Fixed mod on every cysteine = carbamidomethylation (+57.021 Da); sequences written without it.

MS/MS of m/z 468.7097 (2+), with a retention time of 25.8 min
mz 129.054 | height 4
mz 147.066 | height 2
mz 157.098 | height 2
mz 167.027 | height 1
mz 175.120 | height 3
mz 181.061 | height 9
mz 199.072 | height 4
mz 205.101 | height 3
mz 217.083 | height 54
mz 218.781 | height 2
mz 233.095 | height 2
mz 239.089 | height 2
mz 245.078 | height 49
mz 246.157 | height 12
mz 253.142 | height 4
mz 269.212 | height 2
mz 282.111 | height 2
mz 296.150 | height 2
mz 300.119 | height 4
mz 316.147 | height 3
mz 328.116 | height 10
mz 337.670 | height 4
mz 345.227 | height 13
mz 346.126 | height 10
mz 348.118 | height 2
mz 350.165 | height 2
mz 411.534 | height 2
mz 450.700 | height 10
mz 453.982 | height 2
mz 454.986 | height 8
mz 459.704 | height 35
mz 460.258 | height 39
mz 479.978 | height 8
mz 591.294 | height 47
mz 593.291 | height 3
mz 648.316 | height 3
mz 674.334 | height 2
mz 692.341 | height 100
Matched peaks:
y1 +R: 175.120
y2 +A: 246.157
y3 +V: 345.227
y4 +D: 460.258
y5 +M: 591.294
y5^2: 296.150
y6 +T: 692.341
b2 +DE: 245.078
b3 +T: 346.126
y6-H2O: 674.334
y6-H2O^2: 337.670
b3-H2O: 328.116
a2: 217.083
precursor-H2O^2: 459.704
internal-TM-CO: 205.101
internal-TM: 233.095
Proposed peptide: DETMDVAR [99%]
Mods: none; Formula: C36H61N11O16S; Mass error: +3.2 ppm; Explained intensity: 83%; Bond coverage: 6 of 7; Source protein: Signal transducer and activator of transcription 5A (STAT5A, P42229); Location: 755-762; Species: Homo sapiens

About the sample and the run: Species sampled: Homo sapiens. Fragmentation type: HCD.